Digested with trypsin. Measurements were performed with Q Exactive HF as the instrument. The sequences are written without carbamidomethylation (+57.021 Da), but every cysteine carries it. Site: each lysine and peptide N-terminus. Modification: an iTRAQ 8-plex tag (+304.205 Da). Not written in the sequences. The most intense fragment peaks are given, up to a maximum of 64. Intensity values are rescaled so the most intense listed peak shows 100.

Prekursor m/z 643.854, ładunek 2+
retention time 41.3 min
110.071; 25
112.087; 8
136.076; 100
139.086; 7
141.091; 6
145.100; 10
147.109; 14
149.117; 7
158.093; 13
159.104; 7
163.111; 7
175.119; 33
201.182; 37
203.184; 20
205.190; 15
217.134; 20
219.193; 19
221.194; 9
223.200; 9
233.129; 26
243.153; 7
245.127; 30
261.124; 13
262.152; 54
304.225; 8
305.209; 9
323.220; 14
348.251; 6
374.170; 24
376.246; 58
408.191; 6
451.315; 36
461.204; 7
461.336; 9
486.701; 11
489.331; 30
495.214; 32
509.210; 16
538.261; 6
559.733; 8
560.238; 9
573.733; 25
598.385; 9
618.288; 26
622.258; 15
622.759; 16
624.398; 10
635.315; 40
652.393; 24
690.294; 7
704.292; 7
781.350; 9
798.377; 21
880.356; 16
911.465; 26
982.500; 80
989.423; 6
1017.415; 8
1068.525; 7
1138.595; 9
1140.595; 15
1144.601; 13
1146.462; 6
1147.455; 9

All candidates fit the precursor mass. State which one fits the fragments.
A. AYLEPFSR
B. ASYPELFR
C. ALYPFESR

ALYPFESR, listed as C.

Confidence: near certain, 99%
Peak labels:
175.119 y1+
262.152 y2+
538.261 y4+
635.315 y5+
798.377 y6+
911.465 y7+
376.246 b1+
489.331 b2+
652.393 b3+
158.093 y1-NH3+
245.127 y2-NH3+
374.170 y3-NH3+
261.124 y4-NH3++
618.288 y5-NH3+
781.350 y6-NH3+
348.251 a1+
461.336 a2+
624.398 a3+
408.191 int. YPF
461.204 int. PFES
112.087 R-NH3 immonium
136.076 Y immonium